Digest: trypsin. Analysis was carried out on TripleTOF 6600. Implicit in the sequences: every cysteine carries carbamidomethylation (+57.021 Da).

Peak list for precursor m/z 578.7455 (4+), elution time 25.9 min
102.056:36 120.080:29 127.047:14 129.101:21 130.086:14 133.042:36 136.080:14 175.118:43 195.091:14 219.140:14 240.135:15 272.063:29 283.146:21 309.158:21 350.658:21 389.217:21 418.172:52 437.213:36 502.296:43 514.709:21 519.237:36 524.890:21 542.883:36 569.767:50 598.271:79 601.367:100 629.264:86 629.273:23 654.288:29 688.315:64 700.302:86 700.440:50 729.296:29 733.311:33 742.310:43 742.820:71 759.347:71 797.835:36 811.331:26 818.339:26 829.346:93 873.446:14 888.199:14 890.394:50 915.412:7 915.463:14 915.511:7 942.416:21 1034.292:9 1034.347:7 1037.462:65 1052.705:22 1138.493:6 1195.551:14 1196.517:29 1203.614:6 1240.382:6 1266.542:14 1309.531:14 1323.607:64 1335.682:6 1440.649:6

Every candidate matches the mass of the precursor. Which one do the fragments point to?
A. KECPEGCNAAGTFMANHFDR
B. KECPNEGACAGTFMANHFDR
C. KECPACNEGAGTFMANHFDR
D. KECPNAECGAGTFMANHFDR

KECPNAECGAGTFMANHFDR (D). The b and y ions that match come to 12 for A, 13 for B, 13 for C and 18 for D.

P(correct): 0.99
Peak assignments: imm. E (102.056); imm. F (120.080); imm. C(cam) (133.042); y1 (175.118); b2-18 (240.135); b6^2 (350.658); b3 (418.172); y3 (437.213); b9-18^2 (514.709); y8^2 (519.237); y9^2 (569.767); y10^2 (598.271); b12-18^2 (629.264); b5 (629.273); y5 (688.315); b6 (700.302); y13-18^2 (733.311); y13^2 (742.310); y6 (759.347); y14-18^2 (797.835); b7-18 (811.331); b7 (829.346); y7 (890.394); y8 (1037.462); y9 (1138.493); y10 (1195.551); y12 (1323.607)